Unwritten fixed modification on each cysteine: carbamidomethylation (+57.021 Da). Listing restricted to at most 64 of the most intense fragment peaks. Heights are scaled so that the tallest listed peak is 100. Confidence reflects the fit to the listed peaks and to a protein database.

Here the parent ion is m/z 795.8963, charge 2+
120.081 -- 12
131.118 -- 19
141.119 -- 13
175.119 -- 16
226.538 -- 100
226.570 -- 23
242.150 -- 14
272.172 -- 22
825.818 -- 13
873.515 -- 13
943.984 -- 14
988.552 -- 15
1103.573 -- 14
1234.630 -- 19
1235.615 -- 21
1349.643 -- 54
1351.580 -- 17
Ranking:
  IQDMDDFLEVIPR	0.99
Calculated mass: 1589.7759 Da | Precursor mass error: +1.3 ppm | Bond coverage: 6 of 12
Peaks accounted for: [(120.081, "immonium F"), (175.119, "y1"), (242.150, "b2"), (272.172, "y2"), (873.515, "y7"), (988.552, "y8"), (1103.573, "y9"), (1349.643, "y11")]

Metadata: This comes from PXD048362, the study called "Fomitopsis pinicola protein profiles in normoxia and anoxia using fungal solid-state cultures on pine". Sampled organism(s): Fomitopsis pinicola. Proteolytic enzyme: trypsin. Instrument = Orbitrap Exploris 480.